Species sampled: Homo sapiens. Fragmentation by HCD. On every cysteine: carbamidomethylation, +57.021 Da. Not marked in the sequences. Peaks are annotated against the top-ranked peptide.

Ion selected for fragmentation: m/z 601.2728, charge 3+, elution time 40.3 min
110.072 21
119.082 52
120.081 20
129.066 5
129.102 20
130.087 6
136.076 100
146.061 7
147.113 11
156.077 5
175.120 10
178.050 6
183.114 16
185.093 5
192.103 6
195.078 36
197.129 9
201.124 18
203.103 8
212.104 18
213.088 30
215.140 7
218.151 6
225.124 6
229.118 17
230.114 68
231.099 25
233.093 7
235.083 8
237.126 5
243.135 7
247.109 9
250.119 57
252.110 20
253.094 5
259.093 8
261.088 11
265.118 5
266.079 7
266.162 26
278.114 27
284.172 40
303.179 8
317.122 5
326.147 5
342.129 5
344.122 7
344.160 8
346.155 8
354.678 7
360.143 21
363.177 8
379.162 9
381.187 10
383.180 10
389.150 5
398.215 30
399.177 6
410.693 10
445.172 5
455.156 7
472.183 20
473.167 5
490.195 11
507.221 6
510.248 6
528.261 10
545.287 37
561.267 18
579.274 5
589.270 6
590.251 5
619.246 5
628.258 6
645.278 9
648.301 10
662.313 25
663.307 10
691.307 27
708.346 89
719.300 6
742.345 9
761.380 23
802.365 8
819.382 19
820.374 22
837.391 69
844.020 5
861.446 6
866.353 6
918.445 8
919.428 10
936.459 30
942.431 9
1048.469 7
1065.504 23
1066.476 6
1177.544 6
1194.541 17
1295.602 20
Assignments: 147.113 [y1+ +K]; 284.172 [y2+ +H]; 398.215 [y3+ +N]; 545.287 [y4+ +F]; 708.346 [y5+ +Y]; 354.678 [y5++]; 837.391 [y6+ +E]; 936.459 [y7+ +V]; 1065.504 [y8+ +E]; 1194.541 [y9+ +E]; 1295.602 [y10+ +T]; 648.301 [y10++]; 230.114 [b2+ +TQ]; 344.160 [b3+ +N]; 507.221 [b4+ +Y]; 866.353 [b7+ +TEE]; 129.102 [y1-H2O+]; 130.087 [y1-NH3+]; 266.162 [y2-H2O+]; 381.187 [y3-NH3+]; 528.261 [y4-NH3+]; 819.382 [y6-H2O+]; 820.374 [y6-NH3+]; 918.445 [y7-H2O+]; 919.428 [y7-NH3+]; 1048.469 [y8-NH3+]; 589.270 [y9-NH3++]; 212.104 [b2-H2O+]; 213.088 [b2-NH3+]; 326.147 [b3-H2O+]; 490.195 [b4-NH3+]; 590.251 [b5-H2O+]; 719.300 [b6-H2O+]; 201.124 [EV-CO internal]; 203.103 [TE-CO internal]; 229.118 [EV internal]; 231.099 [TE internal]; 237.126 [YT-CO internal]; 247.109 [YT-H2O internal]; 250.119 [NY-CO internal]; 252.110 [NH internal]; 259.093 [EE internal]; 265.118 [YT internal]; 278.114 [NY internal]; 342.129 [TEE-H2O internal]; 360.143 [TEE internal]; 379.162 [NYT internal]; 399.177 [FNH internal]; 110.072 [immonium H]; 120.081 [immonium F]; 136.076 [immonium Y]
ID: TQNYTEEVEYFNHK
P(correct): 99%
Other candidates: -
Modifications: none
Formula: C80H112N20O28
Theoretical neutral mass: 1800.7955 Da
Backbone bonds with an ion: 12 of 13
Species: Homo sapiens
Precursor neutral mass: 1800.797 Da
Stretches of unproven order: T1-Q2